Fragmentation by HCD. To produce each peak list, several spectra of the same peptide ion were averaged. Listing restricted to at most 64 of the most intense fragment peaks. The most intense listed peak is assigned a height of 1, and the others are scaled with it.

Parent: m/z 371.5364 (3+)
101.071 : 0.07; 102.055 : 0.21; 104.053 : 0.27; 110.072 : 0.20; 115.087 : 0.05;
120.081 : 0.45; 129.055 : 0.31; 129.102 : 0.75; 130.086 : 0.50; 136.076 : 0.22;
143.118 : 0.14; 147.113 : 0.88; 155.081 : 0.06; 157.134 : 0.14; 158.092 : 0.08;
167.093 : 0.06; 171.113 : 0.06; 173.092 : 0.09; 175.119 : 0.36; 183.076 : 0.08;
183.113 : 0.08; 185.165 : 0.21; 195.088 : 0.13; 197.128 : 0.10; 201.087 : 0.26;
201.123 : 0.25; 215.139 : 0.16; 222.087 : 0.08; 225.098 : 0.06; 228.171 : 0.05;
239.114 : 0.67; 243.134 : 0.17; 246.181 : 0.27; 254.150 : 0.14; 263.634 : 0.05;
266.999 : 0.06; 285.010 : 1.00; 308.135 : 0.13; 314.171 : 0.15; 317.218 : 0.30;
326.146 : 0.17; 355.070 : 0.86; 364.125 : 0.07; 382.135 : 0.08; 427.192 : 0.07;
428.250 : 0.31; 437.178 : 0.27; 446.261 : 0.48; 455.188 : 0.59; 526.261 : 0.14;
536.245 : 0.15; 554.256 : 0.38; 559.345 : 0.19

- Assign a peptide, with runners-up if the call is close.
  1. THSEVLEAVK | 0.99

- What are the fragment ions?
  imm E 102.06, imm H 110.07, y1-H2O 129.10, y1-NH3 130.09, int AV-CO 143.12, y1 147.11, int AV 171.11, int EA-CO 173.09, int EA-H2O 183.08, int EA 201.09, int LE-CO 215.14, int HS 225.10, y2-H2O 228.17, b2 239.11, int LE 243.13, y2 246.18, b3-H2O 308.14, int LEA 314.17, y3 317.22, b3 326.15, a4 427.19, y4-H2O 428.25, b4-H2O 437.18, y4 446.26, b4 455.19, a5 526.26, b5-H2O 536.25, b5 554.26, y5 559.35

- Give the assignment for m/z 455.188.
  Peak m/z 455.188 -> b4: the first 4 residues (THSE), charge 1+.

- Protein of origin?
  Tellurite methyltransferase (tehB, P25397), residues 18 to 27.

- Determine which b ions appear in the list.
  b2, b3, b4 and b5.